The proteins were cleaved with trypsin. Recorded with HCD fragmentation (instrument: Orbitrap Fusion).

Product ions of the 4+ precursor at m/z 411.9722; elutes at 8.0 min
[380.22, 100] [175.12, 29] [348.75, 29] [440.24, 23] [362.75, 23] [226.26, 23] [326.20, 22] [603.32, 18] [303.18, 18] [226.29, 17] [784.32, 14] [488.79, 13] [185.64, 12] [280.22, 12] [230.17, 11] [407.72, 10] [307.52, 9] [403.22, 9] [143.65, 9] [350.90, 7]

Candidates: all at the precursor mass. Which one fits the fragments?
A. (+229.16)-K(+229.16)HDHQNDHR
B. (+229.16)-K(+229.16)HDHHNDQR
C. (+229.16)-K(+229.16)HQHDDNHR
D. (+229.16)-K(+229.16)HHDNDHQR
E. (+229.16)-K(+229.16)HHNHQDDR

D, (+229.16)-K(+229.16)HHDNDHQR.

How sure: firm
Matched peaks: [(175.12, "y1"), (230.17, "whole tag"), (303.18, "y2"), (326.20, "b4^3+"), (362.75, "b2^2+"), (407.72, "precursor-NH3^4+"), (440.24, "y3"), (488.79, "b4^2+"), (603.32, "b6^2+")]